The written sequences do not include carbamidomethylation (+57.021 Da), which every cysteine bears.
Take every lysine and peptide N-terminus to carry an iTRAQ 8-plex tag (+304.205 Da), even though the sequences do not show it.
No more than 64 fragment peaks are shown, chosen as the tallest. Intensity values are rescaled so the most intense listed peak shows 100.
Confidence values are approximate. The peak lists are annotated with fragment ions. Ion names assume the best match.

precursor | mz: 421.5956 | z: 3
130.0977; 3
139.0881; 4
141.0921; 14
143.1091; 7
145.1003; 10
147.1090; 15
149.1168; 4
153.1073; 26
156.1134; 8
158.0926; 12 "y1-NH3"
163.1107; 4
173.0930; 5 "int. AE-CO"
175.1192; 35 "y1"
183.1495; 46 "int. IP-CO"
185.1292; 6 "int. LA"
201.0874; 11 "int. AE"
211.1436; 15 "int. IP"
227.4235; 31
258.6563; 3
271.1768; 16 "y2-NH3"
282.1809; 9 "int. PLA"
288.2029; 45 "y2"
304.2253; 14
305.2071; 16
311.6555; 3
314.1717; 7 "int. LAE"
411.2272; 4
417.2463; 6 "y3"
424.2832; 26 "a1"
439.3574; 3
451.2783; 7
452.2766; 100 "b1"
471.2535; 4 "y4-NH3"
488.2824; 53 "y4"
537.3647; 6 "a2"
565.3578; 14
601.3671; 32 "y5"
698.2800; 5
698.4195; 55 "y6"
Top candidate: FIPLAELR
Reliability: 99%
Other contenders: none in contention
Modifications: only the fixed ones; Chemical formula: C53[13C]7H99N14[15N]O14; Calculated mass: 1261.7701 Da; Error: -4.1 ppm; Share of listed intensity explained: 71%; Bonds covered: 7 of 7; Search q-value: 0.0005; Precursor neutral mass: 1261.765 Da; Order not shown by the fragments: none

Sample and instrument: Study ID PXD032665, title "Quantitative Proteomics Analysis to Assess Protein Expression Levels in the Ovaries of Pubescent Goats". Sampled organism(s): Capra hircus. enzyme=trypsin. What were the spectra measured on? Q Exactive HF.